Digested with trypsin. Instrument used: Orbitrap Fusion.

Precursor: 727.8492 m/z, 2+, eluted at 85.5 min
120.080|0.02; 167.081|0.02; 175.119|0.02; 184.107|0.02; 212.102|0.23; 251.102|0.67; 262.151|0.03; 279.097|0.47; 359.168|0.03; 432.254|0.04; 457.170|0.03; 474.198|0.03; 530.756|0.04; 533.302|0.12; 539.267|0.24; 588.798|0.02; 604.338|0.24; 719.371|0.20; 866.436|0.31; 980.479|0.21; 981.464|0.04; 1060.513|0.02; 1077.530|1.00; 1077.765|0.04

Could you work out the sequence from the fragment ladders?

The precursor ion (m/z 727.8492, charge 2+) has a neutral mass of 1453.684 Da.

In the y series, reading runs from the C-terminus and begins at water plus a proton (19.018):
y1 175.119: +156.101 = R
y2 262.151: +87.032 = S
y4 432.254: +170.103 = a gap that may be A + V, or G + L/I (this step gives no order)
y5 533.302: +101.048 = T
y6 604.338: +71.036 = A
y7 719.371: +115.033 = D
y8 866.436: +147.065 = F
y9 980.479: +114.043 = N
y10 1077.530: +97.051 = P
Difference between MH+ and the last y ion: 377.16 = a gap, not read here

Reading, N- to C-terminus: [377.16 Da]PNFDAT[170.103 Da]SR (unresolved stretches are given as masses).

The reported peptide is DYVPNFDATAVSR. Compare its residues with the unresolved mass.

DYV weighs 377.159, for the gap of 377.16.
AV weighs 170.106, for the gap of 170.103.
Total: 1453.684 Da calculated, 1453.684 Da from the precursor.

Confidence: firm
Interpreted peaks:
120.080: imm F
175.119: y1
184.107: PN-CO internal
212.102: PN internal
251.102: a2
262.151: y2
279.097: b2
359.168: PNF internal
432.254: y4
474.198: PNFD internal
530.756: y10-NH3^2
533.302: y5
539.267: y10^2
588.798: y11^2
604.338: y6
719.371: y7
866.436: y8
980.479: y9
1060.513: y10-NH3
1077.530: y10